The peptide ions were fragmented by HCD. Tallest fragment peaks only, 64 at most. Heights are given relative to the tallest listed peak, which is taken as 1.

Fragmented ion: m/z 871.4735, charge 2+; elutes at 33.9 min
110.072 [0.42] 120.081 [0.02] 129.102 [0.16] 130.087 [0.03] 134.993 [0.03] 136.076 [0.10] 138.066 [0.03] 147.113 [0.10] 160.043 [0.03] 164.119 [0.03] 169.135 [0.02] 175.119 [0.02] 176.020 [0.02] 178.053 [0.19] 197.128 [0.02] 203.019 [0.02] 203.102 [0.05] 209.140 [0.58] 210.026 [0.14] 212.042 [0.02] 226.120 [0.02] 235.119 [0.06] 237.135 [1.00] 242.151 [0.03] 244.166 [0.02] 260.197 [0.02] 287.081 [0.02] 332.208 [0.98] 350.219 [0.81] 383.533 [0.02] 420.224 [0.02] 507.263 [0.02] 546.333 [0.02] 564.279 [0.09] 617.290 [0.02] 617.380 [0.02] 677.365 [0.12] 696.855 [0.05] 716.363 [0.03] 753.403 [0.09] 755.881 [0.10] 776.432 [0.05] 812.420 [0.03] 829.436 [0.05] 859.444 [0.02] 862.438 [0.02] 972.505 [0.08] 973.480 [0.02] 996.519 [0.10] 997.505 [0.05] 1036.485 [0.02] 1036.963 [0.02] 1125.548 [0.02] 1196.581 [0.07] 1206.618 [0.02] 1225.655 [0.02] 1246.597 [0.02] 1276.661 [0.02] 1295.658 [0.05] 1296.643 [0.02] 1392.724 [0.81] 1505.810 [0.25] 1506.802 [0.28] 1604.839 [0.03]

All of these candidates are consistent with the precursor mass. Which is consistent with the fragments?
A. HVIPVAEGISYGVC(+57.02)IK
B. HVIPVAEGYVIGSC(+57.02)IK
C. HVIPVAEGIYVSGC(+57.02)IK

HVIPVAEGYVIGSC(+57.02)IK (B). Ion types: b and y; matched: 15 for A, 19 for B and 16 for C.

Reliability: 0.99
Fragment ions: imm(H) (110.072), y1-H2O (129.102), y1-NH3 (130.087), imm(Y) (136.076), y1 (147.113), internal PV-CO (169.135), internal PV (197.128), a2 (209.140), b2 (237.135), y2 (260.197), b3-H2O (332.208), b3 (350.219), y3 (420.224), y4 (507.263), b5 (546.333), y5 (564.279), internal PVAEGY (617.290), b6 (617.380), y6 (677.365), y13^2 (696.855), y14^2 (753.403), y7 (776.432), y9 (996.519), y10 (1125.548), y11 (1196.581), y12 (1295.658), y13 (1392.724), y14 (1505.810), y14 13C (1506.802)